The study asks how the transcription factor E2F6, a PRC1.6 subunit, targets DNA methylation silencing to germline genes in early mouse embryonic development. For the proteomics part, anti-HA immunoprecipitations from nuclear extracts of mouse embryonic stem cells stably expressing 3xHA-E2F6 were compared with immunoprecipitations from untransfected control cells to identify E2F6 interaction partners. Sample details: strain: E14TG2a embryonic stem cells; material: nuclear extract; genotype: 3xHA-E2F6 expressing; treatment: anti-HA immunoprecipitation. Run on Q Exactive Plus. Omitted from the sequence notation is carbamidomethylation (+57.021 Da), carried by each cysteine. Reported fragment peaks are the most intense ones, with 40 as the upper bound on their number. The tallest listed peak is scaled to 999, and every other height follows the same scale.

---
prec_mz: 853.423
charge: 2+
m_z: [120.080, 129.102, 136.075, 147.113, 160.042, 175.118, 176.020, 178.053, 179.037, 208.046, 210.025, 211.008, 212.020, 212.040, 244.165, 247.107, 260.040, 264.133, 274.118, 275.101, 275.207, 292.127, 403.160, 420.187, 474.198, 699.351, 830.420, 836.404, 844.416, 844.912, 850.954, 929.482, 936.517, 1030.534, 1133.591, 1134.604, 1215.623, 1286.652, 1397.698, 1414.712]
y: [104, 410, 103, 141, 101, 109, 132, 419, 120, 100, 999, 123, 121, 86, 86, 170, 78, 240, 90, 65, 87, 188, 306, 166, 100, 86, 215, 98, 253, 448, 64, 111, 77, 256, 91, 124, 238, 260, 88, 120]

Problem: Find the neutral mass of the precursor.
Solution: 1704.831 Da, i.e. (m/z − 1.00728) × 2.

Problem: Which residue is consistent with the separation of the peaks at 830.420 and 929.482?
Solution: The gap comes to 99.062. The residue that fits is valine (V), residue mass 99.068.

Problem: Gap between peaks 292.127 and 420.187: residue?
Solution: The gap is 128.060, which matches glutamine (Q), residue mass 128.059.

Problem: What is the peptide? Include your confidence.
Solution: QYQAGQTVTCFFKK, very high

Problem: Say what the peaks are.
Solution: y1+ +K (147.113), y2+ +K (275.207), y6+ (830.420), y7+ +V (929.482), y8+ +T (1030.534), y10+ +GQ (1215.623), y11+ +A (1286.652), y12+ +Q (1414.712), b2+ +QY (292.127), b3+ +Q (420.187), y1-H2O+ (129.102), y12-NH3++ (699.351), b2-H2O+ (274.118), b2-NH3+ (275.101), b3-NH3+ (403.160), b4-NH3+ (474.198), a2+ (264.133), p-H2O++ (844.416), p-NH3++ (844.912), F immonium (120.080), Y immonium (136.075)

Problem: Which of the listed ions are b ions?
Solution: b2 and b3.